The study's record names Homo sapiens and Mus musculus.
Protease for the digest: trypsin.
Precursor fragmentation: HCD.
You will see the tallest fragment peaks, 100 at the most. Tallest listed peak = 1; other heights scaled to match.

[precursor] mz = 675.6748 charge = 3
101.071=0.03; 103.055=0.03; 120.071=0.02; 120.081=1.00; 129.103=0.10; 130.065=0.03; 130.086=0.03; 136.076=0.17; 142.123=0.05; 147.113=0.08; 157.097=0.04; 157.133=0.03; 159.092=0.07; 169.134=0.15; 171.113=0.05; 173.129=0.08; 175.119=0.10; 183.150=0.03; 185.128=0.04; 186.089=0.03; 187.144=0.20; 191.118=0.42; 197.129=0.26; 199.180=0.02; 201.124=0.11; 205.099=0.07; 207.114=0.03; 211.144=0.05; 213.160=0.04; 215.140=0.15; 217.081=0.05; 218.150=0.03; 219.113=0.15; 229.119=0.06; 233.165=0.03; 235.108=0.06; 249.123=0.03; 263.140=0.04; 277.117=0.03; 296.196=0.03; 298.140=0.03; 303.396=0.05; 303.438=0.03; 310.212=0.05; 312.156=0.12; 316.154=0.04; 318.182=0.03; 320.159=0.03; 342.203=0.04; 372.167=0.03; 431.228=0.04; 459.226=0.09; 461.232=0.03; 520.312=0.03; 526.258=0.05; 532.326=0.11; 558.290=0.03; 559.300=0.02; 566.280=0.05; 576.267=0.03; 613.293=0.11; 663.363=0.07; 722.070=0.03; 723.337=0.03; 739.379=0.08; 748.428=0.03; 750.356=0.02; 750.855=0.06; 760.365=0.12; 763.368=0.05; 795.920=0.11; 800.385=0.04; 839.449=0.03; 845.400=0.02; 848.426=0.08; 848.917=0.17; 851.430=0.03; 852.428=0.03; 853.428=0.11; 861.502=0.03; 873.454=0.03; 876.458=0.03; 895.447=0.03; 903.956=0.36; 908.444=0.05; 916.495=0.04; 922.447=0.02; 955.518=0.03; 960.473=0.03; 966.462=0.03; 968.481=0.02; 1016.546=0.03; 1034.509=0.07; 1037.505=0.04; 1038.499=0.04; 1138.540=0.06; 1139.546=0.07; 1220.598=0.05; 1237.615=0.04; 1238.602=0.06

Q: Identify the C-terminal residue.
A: Arginine (R).

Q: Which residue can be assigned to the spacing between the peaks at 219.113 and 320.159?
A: The gap equals 101.046 and corresponds to threonine (T), which has a residue mass of 101.048.

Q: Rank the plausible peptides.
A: AFTDLTRPYSIFSYSTR
Est. probability: 99%

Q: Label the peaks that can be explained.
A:
mz,ion
120.08,imm. F
191.12,a2
903.96,y15++
136.08,imm. Y
219.11,b2
760.37,y6
795.92,y13++
201.12,internal-SI
613.29,y5
853.43,y14++
175.12,y1
173.13,internal-SI-CO
739.38,y12++
229.12,internal-DL
235.11,internal-FS
1220.60,y10
526.26,y4
217.08,internal-TD
320.16,b3
249.12,internal-FT
372.17,y6-NH3++
895.45,y15-NH3++
207.11,internal-FS-CO
298.14,y5-H2O++
960.47,y8
873.45,y7
968.48,y16-H2O++
Likely co-fragmented peptide: ITLPVDFVTADKFDENAK, 3+, precursor 675.02. Ions: y1 147.11, b2 215.14, y2 218.15, y5 576.27, y6 723.34, y7 851.43, y10 1138.54, y11 1237.62